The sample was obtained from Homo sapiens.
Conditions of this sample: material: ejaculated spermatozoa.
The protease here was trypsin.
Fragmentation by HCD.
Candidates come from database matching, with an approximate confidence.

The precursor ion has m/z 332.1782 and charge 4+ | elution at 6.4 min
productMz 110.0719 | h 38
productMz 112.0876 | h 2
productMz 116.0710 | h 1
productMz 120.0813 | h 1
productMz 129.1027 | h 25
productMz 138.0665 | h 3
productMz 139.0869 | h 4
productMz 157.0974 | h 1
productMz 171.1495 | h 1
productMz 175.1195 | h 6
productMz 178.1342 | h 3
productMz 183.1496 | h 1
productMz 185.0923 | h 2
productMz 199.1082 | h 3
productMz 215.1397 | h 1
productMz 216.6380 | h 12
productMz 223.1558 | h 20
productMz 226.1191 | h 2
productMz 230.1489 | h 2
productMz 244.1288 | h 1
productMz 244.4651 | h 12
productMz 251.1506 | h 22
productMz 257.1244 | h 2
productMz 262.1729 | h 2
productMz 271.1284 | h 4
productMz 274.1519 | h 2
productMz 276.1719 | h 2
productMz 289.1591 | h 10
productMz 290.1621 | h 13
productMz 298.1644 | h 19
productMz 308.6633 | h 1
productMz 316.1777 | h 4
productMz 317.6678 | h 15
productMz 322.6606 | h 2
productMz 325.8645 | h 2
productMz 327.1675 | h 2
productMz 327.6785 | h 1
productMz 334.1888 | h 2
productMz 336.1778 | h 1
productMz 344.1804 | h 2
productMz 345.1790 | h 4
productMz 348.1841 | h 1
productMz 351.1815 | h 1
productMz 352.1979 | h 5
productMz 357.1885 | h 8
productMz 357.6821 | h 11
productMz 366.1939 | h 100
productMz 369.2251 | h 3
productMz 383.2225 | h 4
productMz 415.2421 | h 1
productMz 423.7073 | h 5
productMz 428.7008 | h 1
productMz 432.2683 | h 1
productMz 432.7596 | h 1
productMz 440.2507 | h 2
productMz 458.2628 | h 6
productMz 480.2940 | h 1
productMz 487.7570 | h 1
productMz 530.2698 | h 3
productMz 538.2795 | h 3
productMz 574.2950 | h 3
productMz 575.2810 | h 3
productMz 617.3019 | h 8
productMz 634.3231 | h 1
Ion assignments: [(175.1195, "y1+ +R"), (432.2683, "y3+ +RT"), (216.6380, "y3++"), (274.1519, "y4++ +D"), (634.3231, "y5+ +S"), (317.6678, "y5++"), (366.1939, "y6++ +P"), (244.4651, "y6+++"), (423.7073, "y7++ +D"), (487.7570, "y8++ +K"), (538.2795, "y9++ +T"), (251.1506, "b2+ +HI"), (352.1979, "b3+ +T"), (480.2940, "b4+ +K"), (298.1644, "b5++ +D"), (415.2421, "y3-NH3+"), (530.2698, "y4-NH3+"), (617.3019, "y5-NH3+"), (308.6633, "y5-H2O++"), (357.1885, "y6-H2O++"), (357.6821, "y6-NH3++"), (334.1888, "b3-H2O+"), (289.1591, "b5-H2O++"), (223.1558, "a2+"), (327.6785, "prec-H2O++++"), (157.0974, "internal PS-CO"), (185.0923, "internal PS"), (215.1397, "internal IT"), (230.1489, "internal TK"), (244.1288, "internal KD"), (327.1675, "internal TKD-H2O"), (345.1790, "internal TKD"), (458.2628, "internal ITKD"), (110.0719, "imm H"), (112.0876, "imm R-NH3")]
Top hit: HITKDPSDRTR
Match probability: 99%
Modifications: none
Calculated mass: 1324.6848 Da
Matched intensity: 77%
Protein match: NADH-cytochrome b5 reductase 2 (CYB5R2, Q6BCY4)
Residues: 168-178
Order not fixed by the main ion series: H1-I2, R9-T10